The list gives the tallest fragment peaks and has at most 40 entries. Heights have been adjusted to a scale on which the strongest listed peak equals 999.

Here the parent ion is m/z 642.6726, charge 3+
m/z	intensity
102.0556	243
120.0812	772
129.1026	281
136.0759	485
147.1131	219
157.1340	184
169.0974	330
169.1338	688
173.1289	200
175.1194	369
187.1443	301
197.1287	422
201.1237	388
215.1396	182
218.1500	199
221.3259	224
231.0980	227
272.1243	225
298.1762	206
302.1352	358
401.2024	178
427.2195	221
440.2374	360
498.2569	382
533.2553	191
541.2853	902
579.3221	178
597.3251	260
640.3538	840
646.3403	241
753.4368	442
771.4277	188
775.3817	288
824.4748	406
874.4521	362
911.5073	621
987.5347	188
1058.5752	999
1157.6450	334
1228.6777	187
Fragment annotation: y1 +R (175.1194) | y4 +GHA (440.2374) | y5 +T (541.2853) | y6 +V (640.3538) | y7 +L (753.4368) | y8 +A (824.4748) | y9 +S (911.5073) | y10 +F (1058.5752) | y11 +V (1157.6450) | y11 2+ (579.3221) | y12 +A (1228.6777) | b2 +[+43.0058]-DL (272.1243) | int PV-CO (169.1338) | int VT-CO (173.1289) | int PV (197.1287) | int VT (201.1237) | int TE (231.0980) | int PVT (298.1762) | int TEA (302.1352) | int VTEA (401.2024) | int PVTE (427.2195) | int PVTEA (498.2569) | int PVTEAV (597.3251) | imm E (102.0556) | imm F (120.0812)
Proposed peptide: [+43.0058]-DLPVTEAVFSALVTGHAR, probability 99%
Modifications: carbamylation on the N-terminus; Molecular formula: C85H136N24O27; Theoretical neutral mass: 1925.0007 Da; Bond coverage: 11 of 17; Source protein: Leucine-rich PPR motif-containing protein, mitochondrial (LRPPRC, P42704)

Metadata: Biological source: Homo sapiens. Sample details: material: bladder tissue; method: LC-MS/MS, Q Exactive HF. The proteins were cleaved with trypsin. The data were collected using HCD fragmentation.